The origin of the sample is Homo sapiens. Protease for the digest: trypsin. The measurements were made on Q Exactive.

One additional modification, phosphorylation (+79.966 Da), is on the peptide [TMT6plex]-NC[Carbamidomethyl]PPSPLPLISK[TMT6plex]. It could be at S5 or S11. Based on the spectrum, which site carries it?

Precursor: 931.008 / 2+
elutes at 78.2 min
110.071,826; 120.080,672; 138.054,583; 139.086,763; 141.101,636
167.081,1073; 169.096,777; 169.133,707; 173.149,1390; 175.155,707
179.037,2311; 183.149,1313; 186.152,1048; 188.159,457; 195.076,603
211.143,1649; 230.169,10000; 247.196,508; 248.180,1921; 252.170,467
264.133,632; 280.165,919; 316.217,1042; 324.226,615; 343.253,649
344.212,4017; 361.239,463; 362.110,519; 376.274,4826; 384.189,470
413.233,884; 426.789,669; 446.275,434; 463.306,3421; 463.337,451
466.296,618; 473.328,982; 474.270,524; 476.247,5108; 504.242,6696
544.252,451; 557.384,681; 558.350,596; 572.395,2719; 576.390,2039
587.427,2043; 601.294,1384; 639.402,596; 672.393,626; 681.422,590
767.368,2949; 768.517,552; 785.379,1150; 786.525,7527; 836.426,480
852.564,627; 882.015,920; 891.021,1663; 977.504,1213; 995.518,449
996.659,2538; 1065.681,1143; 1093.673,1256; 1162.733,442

The modified residue is S5: [TMT6plex]-NC[Carbamidomethyl]PPS[Phospho]PLPLISK[TMT6plex]. Modification at S5 explains y2 at 463.306, y5 at 786.525 and y7 at 996.659; modification at S11 does not.

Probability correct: 99%
Assigned peaks:
376.27	y1
463.31	y2
576.39	y3
786.53	y5
996.66	y7
344.21	b1
504.24	b2
601.29	b3
446.28	y2-NH3
768.52	y5-H2O
1065.68	y8-H3PO4
1162.73	y9-H3PO4
767.37	b5-H3PO4
977.50	b7-H3PO4
316.22	a1
476.25	a2
882.02	precursor-H3PO4(2+)
183.15	int(PL-CO)
211.14	int(PL)
324.23	int(LPL)
362.11	int(PPS[Phospho])
230.17	cleaved tag